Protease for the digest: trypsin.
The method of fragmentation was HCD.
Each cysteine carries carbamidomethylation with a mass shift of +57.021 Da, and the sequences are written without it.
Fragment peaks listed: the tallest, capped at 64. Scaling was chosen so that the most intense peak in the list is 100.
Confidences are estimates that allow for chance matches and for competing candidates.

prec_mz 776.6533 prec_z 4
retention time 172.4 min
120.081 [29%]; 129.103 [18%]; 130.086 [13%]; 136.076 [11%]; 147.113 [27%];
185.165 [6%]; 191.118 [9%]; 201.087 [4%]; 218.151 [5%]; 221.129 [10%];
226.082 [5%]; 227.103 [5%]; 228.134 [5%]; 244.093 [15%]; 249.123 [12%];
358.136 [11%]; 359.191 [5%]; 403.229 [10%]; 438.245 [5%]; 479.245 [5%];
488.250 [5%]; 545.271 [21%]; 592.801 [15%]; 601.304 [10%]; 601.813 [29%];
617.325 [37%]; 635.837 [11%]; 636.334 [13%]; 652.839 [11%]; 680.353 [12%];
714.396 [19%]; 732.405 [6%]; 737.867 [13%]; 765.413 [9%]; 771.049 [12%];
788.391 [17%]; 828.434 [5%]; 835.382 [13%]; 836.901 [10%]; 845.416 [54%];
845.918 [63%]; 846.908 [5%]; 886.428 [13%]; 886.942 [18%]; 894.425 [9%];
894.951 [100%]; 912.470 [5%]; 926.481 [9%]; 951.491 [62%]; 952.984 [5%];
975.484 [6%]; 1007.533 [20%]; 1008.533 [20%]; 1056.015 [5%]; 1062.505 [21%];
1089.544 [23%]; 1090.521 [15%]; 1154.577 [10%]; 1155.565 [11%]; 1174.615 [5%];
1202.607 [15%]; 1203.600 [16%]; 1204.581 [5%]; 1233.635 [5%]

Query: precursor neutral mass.
In daltons, 3102.584, from (m/z − 1.00728) × 4.

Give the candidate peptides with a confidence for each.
{"EAVRYINENLIVNTDELGRDCLINAAK": 0.99}

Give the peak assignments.
y1-18 = 129.103, y1-17 = 130.086, Imm-Y = 136.076, y1 = 147.113, b2 = 201.087, y2 = 218.151, internal NE-18 = 226.082, internal IN = 228.134, internal NE = 244.093, internal NEN = 358.136, y4 = 403.229, b4-18 = 438.245, b8-18^2+ = 479.245, b8^2+ = 488.250, b9^2+ = 545.271, b5-18 = 601.304, b10^2+ = 601.813, y12^2+ = 680.353, b6-18 = 714.396, b6 = 732.405, y13^2+ = 737.867, y14^2+ = 788.391, b7-18 = 828.434, y15-17^2+ = 836.901, y15^2+ = 845.416, y15^2+ iso1 = 845.918, y16^2+ = 894.951, y17^2+ = 951.491, b8 = 975.484, b9 = 1089.544, a10 = 1174.615, b10 = 1202.607, b10 iso1 = 1203.600

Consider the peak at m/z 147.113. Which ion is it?
At m/z 147.113: y1, corresponding to the last residue (K), charge 1+.

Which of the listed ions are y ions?
y1, y2, y4, y12, y13, y14, y15, y16 and y17.

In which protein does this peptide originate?
T-complex protein 1 subunit alpha (TCP1, P17987), residues 127 to 153.

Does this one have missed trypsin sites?
2; cleavage was missed after R4 and R19.